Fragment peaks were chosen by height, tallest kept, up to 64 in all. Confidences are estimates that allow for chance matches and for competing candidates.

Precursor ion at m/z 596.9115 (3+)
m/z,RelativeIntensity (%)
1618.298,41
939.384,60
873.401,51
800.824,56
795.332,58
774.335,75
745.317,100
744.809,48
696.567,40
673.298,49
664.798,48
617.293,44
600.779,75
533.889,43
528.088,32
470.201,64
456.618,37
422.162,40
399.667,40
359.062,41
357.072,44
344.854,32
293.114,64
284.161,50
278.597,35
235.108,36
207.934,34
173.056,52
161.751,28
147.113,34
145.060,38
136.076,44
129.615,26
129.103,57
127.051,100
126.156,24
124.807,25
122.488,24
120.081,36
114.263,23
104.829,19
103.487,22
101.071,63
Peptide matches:
* GDQC[Carbamidomethyl]EFLHEYDM[Oxidation]TK	90%
Theoretical neutral mass: 1787.7131 Da
Explained intensity: 30%
Bond coverage: 6 of 13
Species: Homo sapiens
Measured neutral mass: 1787.713 Da
Matched peaks:
101.07	imm(Q)
120.08	imm(F)
129.10	y1-H2O
136.08	imm(Y)
145.06	a2
147.11	y1
173.06	b2
470.20	y7++
664.80	y10++
673.30	y5
744.81	y11++
939.38	y7

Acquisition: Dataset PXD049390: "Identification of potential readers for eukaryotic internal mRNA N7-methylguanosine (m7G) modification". organism=Homo sapiens. Experimental condition: strain: HepG2; material: cell lysate; extract: biotinylated RNA probe streptavidin pull-down; fraction: gel band 07. Enzyme: trypsin. Instrument | Orbitrap Fusion Lumos.